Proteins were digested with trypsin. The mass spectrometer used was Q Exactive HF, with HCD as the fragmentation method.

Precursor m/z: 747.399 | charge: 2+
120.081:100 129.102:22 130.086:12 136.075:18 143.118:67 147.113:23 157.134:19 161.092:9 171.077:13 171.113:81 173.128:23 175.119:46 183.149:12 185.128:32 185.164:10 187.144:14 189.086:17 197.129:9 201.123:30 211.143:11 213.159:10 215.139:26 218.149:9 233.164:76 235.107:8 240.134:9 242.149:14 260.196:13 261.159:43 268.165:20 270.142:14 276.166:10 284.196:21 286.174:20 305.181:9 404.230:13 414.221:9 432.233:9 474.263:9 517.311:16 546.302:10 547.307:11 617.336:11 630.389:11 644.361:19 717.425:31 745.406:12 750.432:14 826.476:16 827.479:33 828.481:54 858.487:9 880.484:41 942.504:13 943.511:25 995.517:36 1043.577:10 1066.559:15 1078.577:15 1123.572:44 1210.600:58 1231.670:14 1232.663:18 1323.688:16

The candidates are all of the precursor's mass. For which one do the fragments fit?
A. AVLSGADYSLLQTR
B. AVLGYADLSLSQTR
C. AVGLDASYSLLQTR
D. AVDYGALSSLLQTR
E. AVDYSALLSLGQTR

A - AVLSGADYSLLQTR.

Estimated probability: 0.99
Peak labels: 171.11 = b2, 143.12 = a2, 1210.60 = y11, 175.12 = y1, 1123.57 = y10, 880.48 = y7, 995.52 = y8, 717.43 = y6, 284.20 = b3, 136.08 = Y immonium, 1323.69 = y12, 517.31 = y4, 1066.56 = y9, 404.23 = y3, 630.39 = y5, 276.17 = y2, 432.23 = y7-NH3^2